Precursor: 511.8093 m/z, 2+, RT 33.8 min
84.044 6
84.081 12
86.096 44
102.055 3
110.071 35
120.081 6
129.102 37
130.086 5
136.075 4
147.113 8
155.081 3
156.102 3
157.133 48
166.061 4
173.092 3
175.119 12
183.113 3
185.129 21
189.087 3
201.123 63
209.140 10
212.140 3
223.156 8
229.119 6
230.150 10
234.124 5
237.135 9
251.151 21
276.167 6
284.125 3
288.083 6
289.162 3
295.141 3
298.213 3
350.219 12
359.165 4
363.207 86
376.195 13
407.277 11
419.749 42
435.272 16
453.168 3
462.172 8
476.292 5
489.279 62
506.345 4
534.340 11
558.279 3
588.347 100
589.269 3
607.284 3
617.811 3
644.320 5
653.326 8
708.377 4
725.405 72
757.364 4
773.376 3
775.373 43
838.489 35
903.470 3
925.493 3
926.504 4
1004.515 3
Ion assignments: 175.119 y1, 289.162 y2, 376.195 y3, 489.279 y4, 588.347 y5, 725.405 y6, 363.207 y6^2+, 838.489 y7, 419.749 y7^2+, 476.292 y8^2+, 185.129 b2, 298.213 b3, 435.272 b4, 534.340 b5, 359.165 y3-NH3, 708.377 y6-NH3, 157.133 a2, 407.277 a4, 506.345 a5, 183.113 int LS-H2O, 201.123 int LS, 209.140 int HV-CO, 223.156 int LH-CO, 237.135 int HV, 251.151 int LH, 350.219 int LHV, 86.096 immonium L/I, 110.071 immonium H
Sequence: AILHVLSNR
Reliability: 99%
Modifications: none
Calculated mass: 1021.6033 Da
Matched intensity: 76%
Cleavages seen: 8 of 8
From protein: Protein PLASTID TRANSCRIPTIONALLY ACTIVE 7 (KIW84_052356, A0A9D5AF15)
Protein positions: 127-135
Species: Pisum sativum

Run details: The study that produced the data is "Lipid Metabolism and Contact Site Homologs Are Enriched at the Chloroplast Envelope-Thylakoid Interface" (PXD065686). In terms of species, the sample is from Lathyrus oleraceus. Recorded for this sample: material: chloroplast membrane fraction; extract: sucrose gradient membrane fraction, in-gel tryptic digest. Protease: trypsin. Tandem mass spectra were obtained on Orbitrap Eclipse.